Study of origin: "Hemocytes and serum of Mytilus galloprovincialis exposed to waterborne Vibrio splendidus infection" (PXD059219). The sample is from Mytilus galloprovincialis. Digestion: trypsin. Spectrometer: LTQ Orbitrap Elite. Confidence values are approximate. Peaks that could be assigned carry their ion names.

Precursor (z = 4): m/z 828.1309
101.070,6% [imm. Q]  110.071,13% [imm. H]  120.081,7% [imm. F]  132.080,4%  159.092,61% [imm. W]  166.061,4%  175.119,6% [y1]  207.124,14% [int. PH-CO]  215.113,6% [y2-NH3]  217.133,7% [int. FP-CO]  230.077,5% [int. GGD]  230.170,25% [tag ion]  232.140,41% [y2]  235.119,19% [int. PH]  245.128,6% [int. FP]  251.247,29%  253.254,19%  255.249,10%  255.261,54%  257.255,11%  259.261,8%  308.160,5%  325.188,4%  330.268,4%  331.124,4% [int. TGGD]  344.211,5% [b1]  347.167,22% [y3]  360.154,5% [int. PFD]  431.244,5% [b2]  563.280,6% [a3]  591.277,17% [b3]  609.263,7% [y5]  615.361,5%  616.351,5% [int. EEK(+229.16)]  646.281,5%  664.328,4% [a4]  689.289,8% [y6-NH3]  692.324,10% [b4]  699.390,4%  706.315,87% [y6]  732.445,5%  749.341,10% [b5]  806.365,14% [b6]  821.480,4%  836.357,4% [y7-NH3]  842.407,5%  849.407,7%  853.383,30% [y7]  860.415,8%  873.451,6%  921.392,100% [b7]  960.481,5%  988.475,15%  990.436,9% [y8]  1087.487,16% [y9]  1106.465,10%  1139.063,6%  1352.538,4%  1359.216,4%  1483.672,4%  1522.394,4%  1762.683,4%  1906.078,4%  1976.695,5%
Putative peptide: (+229.16)-NSC(+57.02)TGGDWQDEEK(+229.16)EQPHFPFDDGR - 0.99
Elemental formula: C136[13C]8H207N37[15N]2O49S
Mass error: +3.3 ppm
Share of listed intensity explained: 69%
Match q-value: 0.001
Protein match: Galectin domain-containing protein (MGAL_10B059575, A0A8B6H8S0)
Taxon: Mytilus galloprovincialis
Precursor neutral mass: 3308.494 Da
Order not shown by the fragments: W8-Q15, F20-D21